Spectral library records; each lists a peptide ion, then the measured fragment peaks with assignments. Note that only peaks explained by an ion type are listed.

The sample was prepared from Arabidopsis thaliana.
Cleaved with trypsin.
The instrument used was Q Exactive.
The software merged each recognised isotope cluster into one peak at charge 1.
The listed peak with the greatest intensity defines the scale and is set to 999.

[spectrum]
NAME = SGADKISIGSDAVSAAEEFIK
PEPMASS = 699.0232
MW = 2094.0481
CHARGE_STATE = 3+
#Product m/z, norm. int., assignment
993.5397, 99, y9
916.4868, 145, b10
894.4598, 999, y8
807.4177, 179, y7
772.4268, 102, b8
736.3876, 261, y6
572.3087, 202, b6
516.2548, 139, b11++
415.2312, 133, b9++
286.1395, 137, internal DAV
258.1454, 110, internal SIG
244.0923, 147, internal GAD
147.1129, 298, y1
How sure: firm, 99%

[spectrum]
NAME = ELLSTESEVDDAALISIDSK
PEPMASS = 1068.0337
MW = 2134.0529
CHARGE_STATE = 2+
#Product m/z, norm. int., assignment
1779.8470, 274, y17
1692.8204, 288, y16
1591.7747, 154, y15
1462.7260, 304, y14
1375.6982, 126, y13
1246.6556, 364, y12
1147.5868, 560, y11
1032.5555, 133, y10
917.5193, 106, y9
871.3936, 39, b8-H2O
846.4990, 73, y8
775.4576, 257, y7
662.3696, 190, y6
655.3381, 85, b6-H2O
549.2883, 999, y5
526.2910, 55, b5-H2O
508.2760, 36, y10-NH3++
462.2531, 101, y4
425.2381, 106, b4-H2O
356.2176, 150, b3
349.1733, 313, y3
338.2074, 155, b3-H2O
243.1334, 542, b2
234.1458, 200, y2
225.1238, 96, b2-H2O
215.1392, 330, a2
201.1233, 77, internal LS
173.1286, 48, internal LS-CO
147.1126, 110, y1
How sure: firm, 99%

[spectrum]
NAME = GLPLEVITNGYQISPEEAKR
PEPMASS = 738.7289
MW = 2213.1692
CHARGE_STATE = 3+
#Product m/z, norm. int., assignment
2044.0573, 70, y18
1946.9956, 90, y17
1833.9268, 141, y16
1605.8186, 153, y14
1492.7499, 45, y13
1277.6514, 49, y11
1220.6298, 31, y10
1057.5527, 281, y9
1040.5361, 103, y9-NH3
929.5049, 383, y8
852.9517, 42, y15++
816.4200, 999, y7
729.3880, 863, y6
653.3864, 30, internal PLEVIT
632.3336, 37, y5
609.3578, 34, b6
552.3381, 152, internal PLEVI
510.2907, 33, b5
503.2930, 76, y4
482.2966, 30, a5
465.2575, 34, y8++
439.2550, 296, internal PLEV
374.2518, 28, y3
340.1869, 367, internal PLE
335.1340, 38, internal NGY
268.1651, 63, b3
243.1336, 58, internal LE
229.1189, 73, internal EV
216.0976, 31, internal TN
215.1388, 41, internal IT
211.1436, 205, internal LP
201.1230, 72, internal IS
183.1491, 314, internal LP-CO
175.1183, 93, y1
171.1129, 43, b2
How sure: firm, 99%